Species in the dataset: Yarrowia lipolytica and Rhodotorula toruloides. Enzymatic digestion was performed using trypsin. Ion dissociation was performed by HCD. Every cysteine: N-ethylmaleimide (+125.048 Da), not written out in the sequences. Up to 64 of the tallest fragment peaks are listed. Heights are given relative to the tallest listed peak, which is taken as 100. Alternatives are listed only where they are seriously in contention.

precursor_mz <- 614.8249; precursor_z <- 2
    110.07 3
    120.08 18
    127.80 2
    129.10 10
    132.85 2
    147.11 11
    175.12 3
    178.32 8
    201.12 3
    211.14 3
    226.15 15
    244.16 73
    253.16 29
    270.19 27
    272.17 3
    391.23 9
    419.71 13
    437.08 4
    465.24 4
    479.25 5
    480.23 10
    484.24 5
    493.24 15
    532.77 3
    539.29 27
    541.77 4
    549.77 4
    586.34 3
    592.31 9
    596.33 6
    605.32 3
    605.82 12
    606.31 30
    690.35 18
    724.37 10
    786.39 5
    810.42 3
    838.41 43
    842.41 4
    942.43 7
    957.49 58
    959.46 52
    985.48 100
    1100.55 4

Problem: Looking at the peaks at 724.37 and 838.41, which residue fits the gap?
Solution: The spacing comes out at 114.04. That corresponds to asparagine (N), residue mass 114.04.

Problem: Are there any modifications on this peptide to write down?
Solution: The answer is no.

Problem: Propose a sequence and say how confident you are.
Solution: IRPGDGQNFPK [99%]

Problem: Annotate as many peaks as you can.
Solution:
- immonium F, 120.08
- y1-H2O, 129.10
- y1, 147.11
- y2-H2O, 226.15
- y2, 244.16
- b2-NH3, 253.16
- b2, 270.19
- y3, 391.23
- b8++, 419.71
- y9++, 480.23
- b9-H2O++, 484.24
- b9++, 493.24
- b10-H2O++, 532.77
- b5, 539.29
- b10++, 541.77
- y10-NH3++, 549.77
- precursor-H2O++, 605.82
- precursor-NH3++, 606.31
- y6, 690.35
- b7, 724.37
- a8, 810.42
- b8, 838.41
- y9-NH3, 942.43
- a9, 957.49
- y9, 959.46
- b9, 985.48

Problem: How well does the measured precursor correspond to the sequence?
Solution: Theory gives m/z 614.8253; the error is then -0.6 ppm.